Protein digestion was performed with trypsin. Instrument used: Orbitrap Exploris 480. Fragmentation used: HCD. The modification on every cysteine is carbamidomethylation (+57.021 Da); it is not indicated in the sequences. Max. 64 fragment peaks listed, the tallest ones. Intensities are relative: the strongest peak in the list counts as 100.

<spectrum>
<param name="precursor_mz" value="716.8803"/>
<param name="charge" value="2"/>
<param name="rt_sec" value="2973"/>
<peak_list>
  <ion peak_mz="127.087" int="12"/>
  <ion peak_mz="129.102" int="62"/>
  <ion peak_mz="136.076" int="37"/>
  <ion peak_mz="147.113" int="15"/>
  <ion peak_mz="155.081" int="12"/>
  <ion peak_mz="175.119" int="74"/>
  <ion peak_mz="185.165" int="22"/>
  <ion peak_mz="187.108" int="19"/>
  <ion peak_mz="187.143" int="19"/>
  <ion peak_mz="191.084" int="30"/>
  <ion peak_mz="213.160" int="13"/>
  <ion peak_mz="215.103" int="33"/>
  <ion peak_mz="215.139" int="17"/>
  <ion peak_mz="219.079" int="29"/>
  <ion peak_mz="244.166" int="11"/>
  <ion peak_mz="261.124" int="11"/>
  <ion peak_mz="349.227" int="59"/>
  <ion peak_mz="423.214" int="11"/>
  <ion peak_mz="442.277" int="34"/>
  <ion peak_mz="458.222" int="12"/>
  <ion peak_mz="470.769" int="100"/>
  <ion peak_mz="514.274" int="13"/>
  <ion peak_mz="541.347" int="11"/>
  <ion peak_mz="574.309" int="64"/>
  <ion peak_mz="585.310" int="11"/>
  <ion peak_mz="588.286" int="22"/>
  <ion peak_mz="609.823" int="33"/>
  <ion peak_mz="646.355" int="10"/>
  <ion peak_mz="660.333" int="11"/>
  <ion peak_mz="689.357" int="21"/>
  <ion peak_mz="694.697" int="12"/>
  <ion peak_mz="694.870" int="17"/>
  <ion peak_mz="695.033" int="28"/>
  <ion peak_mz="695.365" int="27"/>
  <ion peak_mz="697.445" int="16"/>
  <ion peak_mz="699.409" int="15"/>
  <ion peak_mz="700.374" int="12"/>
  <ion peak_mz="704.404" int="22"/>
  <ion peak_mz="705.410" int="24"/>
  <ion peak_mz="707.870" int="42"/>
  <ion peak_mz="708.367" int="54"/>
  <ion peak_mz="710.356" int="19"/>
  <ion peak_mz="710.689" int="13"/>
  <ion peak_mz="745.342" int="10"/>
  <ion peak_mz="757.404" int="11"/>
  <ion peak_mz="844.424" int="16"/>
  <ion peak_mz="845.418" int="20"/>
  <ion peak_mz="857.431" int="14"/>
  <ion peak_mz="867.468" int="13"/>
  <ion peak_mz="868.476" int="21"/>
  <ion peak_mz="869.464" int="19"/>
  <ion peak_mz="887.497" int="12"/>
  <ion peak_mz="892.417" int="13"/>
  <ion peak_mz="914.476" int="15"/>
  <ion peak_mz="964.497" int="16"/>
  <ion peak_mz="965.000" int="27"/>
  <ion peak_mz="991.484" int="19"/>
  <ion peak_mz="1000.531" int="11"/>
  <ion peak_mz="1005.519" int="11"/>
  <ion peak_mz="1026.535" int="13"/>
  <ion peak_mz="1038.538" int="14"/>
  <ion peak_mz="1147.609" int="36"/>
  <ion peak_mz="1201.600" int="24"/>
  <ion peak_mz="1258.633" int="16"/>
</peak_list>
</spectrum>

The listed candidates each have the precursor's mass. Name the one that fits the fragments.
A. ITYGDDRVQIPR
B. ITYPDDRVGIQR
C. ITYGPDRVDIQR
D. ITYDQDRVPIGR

Candidate D.

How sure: very strong
Assigned peaks:
175.119	y1
442.277	y4
541.347	y5
697.445	y6
349.227	y6^2+
470.769	y8^2+
609.823	y10^2+
660.333	y11^2+
215.139	b2
892.417	b7
991.484	b8
1258.633	b11
1038.538	y9-NH3
187.143	a2
707.870	precursor-H2O^2+
708.367	precursor-NH3^2+
136.076	immonium Y